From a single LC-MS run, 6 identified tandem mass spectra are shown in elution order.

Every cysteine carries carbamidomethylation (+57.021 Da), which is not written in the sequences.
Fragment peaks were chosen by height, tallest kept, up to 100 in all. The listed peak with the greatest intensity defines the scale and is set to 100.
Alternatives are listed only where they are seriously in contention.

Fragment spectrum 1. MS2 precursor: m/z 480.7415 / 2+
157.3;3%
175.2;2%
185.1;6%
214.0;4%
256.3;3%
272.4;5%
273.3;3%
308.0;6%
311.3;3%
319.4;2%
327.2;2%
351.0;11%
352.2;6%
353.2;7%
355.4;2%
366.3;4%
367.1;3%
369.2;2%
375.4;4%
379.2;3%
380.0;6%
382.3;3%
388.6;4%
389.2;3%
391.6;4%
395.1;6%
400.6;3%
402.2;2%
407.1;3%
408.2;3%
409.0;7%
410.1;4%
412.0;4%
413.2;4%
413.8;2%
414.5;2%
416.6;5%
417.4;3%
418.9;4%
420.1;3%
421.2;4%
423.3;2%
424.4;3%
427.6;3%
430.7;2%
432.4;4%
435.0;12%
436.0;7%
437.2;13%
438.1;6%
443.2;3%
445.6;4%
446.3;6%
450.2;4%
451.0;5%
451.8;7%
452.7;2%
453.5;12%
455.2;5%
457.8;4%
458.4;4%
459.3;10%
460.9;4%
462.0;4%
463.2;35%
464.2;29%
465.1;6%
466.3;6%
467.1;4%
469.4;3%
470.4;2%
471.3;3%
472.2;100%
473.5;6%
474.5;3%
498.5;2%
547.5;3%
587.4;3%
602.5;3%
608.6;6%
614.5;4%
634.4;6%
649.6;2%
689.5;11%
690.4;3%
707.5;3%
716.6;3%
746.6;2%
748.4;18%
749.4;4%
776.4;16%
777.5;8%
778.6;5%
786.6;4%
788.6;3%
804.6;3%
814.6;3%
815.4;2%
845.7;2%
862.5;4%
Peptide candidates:
#1 LASGADAAER | 95%
Modifications: none | Elemental formula: C38H65N13O16 | Mass error: +1.3 ppm | Intensity explained: 26% | From protein: Outer membrane protein beta-barrel domain-containing protein (MXAN_2562, Q1D992) | Species: Myxococcus xanthus
Assigned peaks: 175.2 = y1, 185.1 = b2, 311.3 = b4-18, 446.3 = y4, 472.2 = prec-18^2+, 689.5 = y7, 690.4 = y7 iso1, 776.4 = y8, 777.5 = y8 iso1

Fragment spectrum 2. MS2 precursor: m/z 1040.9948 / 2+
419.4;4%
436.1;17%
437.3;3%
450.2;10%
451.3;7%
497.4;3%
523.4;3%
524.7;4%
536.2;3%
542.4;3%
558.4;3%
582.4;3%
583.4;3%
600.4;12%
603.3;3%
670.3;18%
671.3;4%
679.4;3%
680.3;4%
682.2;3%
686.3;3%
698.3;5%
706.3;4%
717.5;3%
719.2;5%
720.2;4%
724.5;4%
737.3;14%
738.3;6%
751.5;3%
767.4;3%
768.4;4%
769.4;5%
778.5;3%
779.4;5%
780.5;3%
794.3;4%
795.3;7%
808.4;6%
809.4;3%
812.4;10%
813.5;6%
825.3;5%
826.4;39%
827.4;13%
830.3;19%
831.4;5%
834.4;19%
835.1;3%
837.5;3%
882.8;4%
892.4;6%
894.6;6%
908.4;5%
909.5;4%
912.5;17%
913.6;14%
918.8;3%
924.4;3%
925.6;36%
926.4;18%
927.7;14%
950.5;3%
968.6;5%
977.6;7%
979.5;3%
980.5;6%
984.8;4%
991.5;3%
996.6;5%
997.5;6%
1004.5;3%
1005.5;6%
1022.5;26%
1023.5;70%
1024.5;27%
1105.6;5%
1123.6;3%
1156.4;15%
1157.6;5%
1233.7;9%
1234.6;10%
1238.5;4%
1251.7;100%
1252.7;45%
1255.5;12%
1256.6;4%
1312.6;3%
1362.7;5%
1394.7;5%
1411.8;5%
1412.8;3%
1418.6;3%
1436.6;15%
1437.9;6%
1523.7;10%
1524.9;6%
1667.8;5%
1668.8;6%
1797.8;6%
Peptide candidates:
#1 INADGSSGQPNDVGVGSIEHK | 99%
Modifications: none | Elemental formula: C85H137N27O34 | Mass error: -3.4 ppm | Intensity explained: 60% | From protein: Acyl-CoA dehydrogenase (MXAN_4671, Q1D3D6) | Species: Myxococcus xanthus
Assigned peaks: 558.4 = b6, 670.3 = y6, 671.3 = y6 iso1, 751.5 = y7-18, 769.4 = y7, 808.4 = y8-18, 812.4 = b9-18, 813.5 = b9-18 iso1, 826.4 = y8, 827.4 = y8 iso1, 830.3 = b9, 831.4 = b9 iso1, 834.4 = y17^2+, 925.6 = y9, 926.4 = y9 iso1, 1022.5 = y10-18, 1023.5 = b11-18 or y10-17, 1156.4 = b12, 1157.6 = b12 iso1, 1234.6 = y12-17, 1238.5 = b13-17, 1251.7 = y12, 1252.7 = y12 iso1, 1255.5 = b13, 1256.6 = b13 iso1, 1312.6 = b14, 1362.7 = y13-17, 1418.6 = y14-18, 1436.6 = y14, 1523.7 = y15, 1524.9 = y15 iso1, 1667.8 = y17, 1668.8 = b18, 1797.8 = b19

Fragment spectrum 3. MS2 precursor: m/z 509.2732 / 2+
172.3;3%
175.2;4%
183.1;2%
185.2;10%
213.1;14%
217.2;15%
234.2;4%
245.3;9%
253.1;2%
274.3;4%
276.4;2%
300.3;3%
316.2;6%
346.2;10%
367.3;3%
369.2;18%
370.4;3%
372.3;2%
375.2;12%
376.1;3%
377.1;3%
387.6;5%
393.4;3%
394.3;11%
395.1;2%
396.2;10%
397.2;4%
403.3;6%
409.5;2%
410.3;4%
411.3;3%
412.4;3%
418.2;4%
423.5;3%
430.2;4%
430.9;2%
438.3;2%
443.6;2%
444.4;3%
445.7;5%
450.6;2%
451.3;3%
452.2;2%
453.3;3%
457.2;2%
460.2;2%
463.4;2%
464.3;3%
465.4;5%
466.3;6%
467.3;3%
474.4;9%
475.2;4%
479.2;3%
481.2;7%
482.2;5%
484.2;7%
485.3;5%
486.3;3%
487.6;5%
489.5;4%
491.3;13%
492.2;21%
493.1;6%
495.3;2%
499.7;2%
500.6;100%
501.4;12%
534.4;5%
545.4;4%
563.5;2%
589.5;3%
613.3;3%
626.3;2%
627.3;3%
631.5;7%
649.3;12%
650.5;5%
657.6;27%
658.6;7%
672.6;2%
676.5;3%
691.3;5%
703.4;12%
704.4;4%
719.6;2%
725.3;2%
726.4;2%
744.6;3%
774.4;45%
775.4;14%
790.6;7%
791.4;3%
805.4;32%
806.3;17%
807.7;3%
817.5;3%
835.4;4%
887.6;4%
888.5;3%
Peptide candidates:
#1 VLSSFDPPR | 98%
Modifications: none | Elemental formula: C46H72N12O14 | Mass error: +2.7 ppm | Intensity explained: 32% | From protein: Nucleotidyltransferase family protein (MXAN_1047, Q1DDG5) | Species: Myxococcus xanthus
Assigned peaks: 175.2 = y1, 185.2 = a2, 213.1 = b2, 369.2 = y3, 394.3 = y7-18^2+, 484.2 = y4, 500.6 = prec-18^2+, 649.3 = b6, 805.4 = y7, 806.3 = y7 iso1

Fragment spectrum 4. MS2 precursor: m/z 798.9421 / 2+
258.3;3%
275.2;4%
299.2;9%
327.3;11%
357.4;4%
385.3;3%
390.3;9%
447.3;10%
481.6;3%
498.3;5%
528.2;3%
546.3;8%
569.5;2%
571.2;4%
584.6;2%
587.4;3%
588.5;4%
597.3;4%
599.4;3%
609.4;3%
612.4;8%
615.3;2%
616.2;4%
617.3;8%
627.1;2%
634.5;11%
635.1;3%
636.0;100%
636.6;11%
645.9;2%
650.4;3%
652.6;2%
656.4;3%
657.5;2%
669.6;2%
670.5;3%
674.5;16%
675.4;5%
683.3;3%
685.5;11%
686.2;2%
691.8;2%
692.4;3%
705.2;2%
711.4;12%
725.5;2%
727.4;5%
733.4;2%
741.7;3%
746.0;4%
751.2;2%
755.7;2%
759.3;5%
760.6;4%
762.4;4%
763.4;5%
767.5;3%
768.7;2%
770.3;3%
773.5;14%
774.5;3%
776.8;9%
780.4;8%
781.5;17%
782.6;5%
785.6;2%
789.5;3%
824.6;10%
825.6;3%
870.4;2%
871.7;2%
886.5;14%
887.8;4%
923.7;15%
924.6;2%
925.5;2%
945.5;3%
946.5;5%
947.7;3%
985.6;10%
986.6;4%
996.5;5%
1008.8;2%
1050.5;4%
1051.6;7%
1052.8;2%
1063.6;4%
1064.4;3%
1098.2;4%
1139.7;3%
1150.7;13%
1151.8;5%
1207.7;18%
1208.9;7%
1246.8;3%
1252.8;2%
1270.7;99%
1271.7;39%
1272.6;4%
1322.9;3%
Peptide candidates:
#1 GGLVPGMVLVQVGDQK | 99%
Modifications: none | Elemental formula: C70H121N19O21S | Mass error: -0.5 ppm | Intensity explained: 63% | From protein: Protease DO family protein (MXAN_0934, Q1DDS8) | Species: Myxococcus xanthus
Assigned peaks: 275.2 = y2, 327.3 = b4, 390.3 = y3, 447.3 = y4, 546.3 = y5, 612.4 = b7, 636.0 = y12^2+, 656.4 = y6-18, 674.5 = y6, 675.4 = y6 iso1, 685.5 = y13^2+, 711.4 = b8, 773.5 = y7, 774.5 = y7 iso1, 824.6 = b9, 825.6 = b9 iso1, 886.5 = y8, 923.7 = b10, 924.6 = b10 iso1, 985.6 = y9, 986.6 = y9 iso1, 1051.6 = b11, 1052.8 = b11 iso1, 1150.7 = b12, 1151.8 = b12 iso1, 1207.7 = b13, 1208.9 = b13 iso1, 1270.7 = y12, 1271.7 = y12 iso1, 1322.9 = b14

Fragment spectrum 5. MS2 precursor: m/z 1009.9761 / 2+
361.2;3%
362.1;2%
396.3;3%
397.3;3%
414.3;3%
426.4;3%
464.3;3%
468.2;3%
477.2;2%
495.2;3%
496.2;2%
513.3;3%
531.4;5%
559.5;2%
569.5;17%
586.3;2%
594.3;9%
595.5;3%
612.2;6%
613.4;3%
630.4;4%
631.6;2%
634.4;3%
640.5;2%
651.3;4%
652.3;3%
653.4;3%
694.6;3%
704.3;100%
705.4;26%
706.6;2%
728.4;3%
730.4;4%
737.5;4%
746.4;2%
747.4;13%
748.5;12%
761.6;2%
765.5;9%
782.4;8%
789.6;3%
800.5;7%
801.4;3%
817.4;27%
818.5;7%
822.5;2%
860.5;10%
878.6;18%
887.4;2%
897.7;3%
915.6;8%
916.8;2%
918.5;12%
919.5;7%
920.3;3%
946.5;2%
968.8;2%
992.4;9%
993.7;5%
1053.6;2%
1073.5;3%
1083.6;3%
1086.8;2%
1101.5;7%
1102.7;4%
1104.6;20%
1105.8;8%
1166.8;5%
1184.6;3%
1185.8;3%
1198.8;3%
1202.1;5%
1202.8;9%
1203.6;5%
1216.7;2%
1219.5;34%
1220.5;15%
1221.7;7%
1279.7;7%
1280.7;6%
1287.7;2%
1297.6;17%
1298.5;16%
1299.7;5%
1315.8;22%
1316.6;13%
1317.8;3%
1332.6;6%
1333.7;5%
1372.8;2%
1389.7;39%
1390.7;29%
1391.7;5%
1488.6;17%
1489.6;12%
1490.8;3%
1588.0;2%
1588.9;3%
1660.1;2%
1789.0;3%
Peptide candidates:
#1 STGADVVGLDWTLPMDEGR | 99%
Modifications: none | Elemental formula: C86H135N23O31S | Mass error: -1.9 ppm | Intensity explained: 67% | From protein: Uroporphyrinogen decarboxylase (hemE, Q1D1F0) | Species: Myxococcus xanthus
Assigned peaks: 361.2 = y3, 414.3 = b5-18, 513.3 = b6-18, 531.4 = b6, 612.2 = b7-18, 630.4 = b7, 704.3 = y6, 705.4 = y6 iso1, 782.4 = b9-18, 817.4 = y7, 818.5 = y7 iso1, 878.6 = y16-18^2+, 915.6 = b10, 916.8 = b10 iso1, 918.5 = y8, 919.5 = y8 iso1, 1073.5 = a11, 1083.6 = b11-18, 1101.5 = b11, 1102.7 = b11 iso1, 1104.6 = y9, 1105.8 = y9 iso1, 1184.6 = b12-18, 1202.8 = b12, 1219.5 = y10, 1220.5 = y10 iso1, 1287.7 = a13, 1297.6 = b13-18, 1298.5 = b13-18 iso1, 1315.8 = b13, 1316.6 = b13 iso1, 1332.6 = y11, 1333.7 = y11 iso1, 1389.7 = y12, 1390.7 = y12 iso1, 1488.6 = y13, 1489.6 = y13 iso1

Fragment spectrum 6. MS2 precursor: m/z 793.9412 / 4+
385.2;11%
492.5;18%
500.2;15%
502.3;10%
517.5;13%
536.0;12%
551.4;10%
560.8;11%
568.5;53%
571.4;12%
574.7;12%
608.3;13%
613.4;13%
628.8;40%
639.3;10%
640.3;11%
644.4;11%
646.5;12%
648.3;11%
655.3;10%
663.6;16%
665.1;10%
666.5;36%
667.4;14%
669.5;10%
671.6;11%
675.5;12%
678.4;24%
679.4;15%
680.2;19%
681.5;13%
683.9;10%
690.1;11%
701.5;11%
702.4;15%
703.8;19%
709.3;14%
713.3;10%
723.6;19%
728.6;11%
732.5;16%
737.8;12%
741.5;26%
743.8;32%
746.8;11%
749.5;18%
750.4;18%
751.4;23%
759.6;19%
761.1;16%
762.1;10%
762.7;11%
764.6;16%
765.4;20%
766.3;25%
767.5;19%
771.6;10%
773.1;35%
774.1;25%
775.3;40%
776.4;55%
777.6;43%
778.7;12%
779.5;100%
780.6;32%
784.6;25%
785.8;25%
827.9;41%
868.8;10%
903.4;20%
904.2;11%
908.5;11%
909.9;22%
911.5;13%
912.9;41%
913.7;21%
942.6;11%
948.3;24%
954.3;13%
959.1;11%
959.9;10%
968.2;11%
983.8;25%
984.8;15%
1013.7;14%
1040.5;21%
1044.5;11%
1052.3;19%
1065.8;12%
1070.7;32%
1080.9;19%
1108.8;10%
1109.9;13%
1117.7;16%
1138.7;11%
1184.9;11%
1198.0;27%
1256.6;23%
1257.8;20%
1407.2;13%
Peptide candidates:
#1 VIEPQVIPASDEAGLGQIVWSPIAQGVLTGK | 90%
Modifications: none | Elemental formula: C144H234N36O44 | Mass error: +5.6 ppm | Intensity explained: 27% | From protein: Oxidoreductase, aldo/keto reductase family (MXAN_6482, Q1CYB9) | Species: Myxococcus xanthus
Assigned peaks: 517.5 = y5, 628.8 = y12^2+, 666.5 = b6, 667.4 = b6 iso1, 702.4 = y7, 779.5 = b7, 780.6 = b7 iso1, 827.9 = y16^2+, 912.9 = y18^2+, 948.3 = y19^2+, 959.1 = b19^2+, 983.8 = y10, 984.8 = y10 iso1, 1052.3 = b20^2+, 1070.7 = y11, 1198.0 = y24^2+, 1256.6 = y12

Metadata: The sample was taken from Myxococcus xanthus DK 1622. Sample details: strain: DK1622; material: colony cells from interaction zone; medium: CTT agar (1.5%); pairing: wild type with wild type (non-boundary); genotype: wild type. The proteins had been digested by trypsin. These are CID spectra acquired on LTQ Orbitrap Velos. Fragment tolerance: 0.5 m/z.